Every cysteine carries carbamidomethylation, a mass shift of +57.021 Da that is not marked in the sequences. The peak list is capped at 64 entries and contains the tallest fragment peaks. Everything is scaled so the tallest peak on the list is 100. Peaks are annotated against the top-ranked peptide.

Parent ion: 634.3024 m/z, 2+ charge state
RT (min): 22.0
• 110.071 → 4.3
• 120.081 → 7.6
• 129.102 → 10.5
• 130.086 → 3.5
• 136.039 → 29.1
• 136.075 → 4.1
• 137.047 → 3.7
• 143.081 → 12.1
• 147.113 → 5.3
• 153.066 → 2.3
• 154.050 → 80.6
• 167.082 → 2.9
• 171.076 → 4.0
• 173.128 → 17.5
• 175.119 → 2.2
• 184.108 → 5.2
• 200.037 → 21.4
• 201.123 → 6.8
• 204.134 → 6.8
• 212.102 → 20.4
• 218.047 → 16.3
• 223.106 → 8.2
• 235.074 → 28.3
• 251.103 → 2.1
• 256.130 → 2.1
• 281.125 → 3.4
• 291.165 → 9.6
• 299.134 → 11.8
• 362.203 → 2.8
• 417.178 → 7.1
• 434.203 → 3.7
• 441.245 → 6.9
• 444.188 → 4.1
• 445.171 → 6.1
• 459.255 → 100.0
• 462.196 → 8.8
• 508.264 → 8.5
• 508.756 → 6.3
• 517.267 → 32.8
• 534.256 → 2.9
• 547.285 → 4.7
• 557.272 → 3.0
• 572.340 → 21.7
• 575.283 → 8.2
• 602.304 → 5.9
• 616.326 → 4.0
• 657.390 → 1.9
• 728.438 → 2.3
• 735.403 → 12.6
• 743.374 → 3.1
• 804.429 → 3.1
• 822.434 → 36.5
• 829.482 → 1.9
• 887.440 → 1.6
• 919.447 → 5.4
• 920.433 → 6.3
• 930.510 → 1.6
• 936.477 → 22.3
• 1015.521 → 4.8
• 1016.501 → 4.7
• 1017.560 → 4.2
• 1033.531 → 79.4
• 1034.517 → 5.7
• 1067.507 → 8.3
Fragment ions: y1-H2O (129.102) | y1-NH3 (130.086) | imm. Y (136.075) | y1 (147.113) | b2-CH4SO (171.076) | int(PN-CO) (184.108) | y2 (204.134) | int(PN) (212.102) | int(SY-CO) (223.106) | b2 (235.074) | int(SY) (251.103) | int(PAS) (256.130) | int(PNS-H2O) (281.125) | y3 (291.165) | int(PNS) (299.134) | y4 (362.203) | y5-H2O (441.245) | y5 (459.255) | int(PNSY) (462.196) | y10-H2O²⁺ (508.264) | y10-NH3²⁺ (508.756) | y10²⁺ (517.267) | y6 (572.340) | int(PNSYL) (575.283) | p-CH4SO²⁺ (602.304) | y7 (735.403) | y8-H2O (804.429) | y8 (822.434) | y9-NH3 (919.447) | y9 (936.477) | y10-H2O (1015.521) | y10-NH3 (1016.501) | y10 (1033.531)
Possible identities: {"SM(+15.99)PNSYLPASGK": 0.99}
Mods: oxidation on M2
Molecular formula: C54H86N14O19S
Explained intensity: 64%
Cleavages seen: 10 of 11
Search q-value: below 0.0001
Species: Sordaria macrospora
Measured neutral mass: 1266.590 Da

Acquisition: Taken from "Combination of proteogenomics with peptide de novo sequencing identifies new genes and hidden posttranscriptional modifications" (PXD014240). The sample derives from Sordaria macrospora. Protease for the digest: trypsin.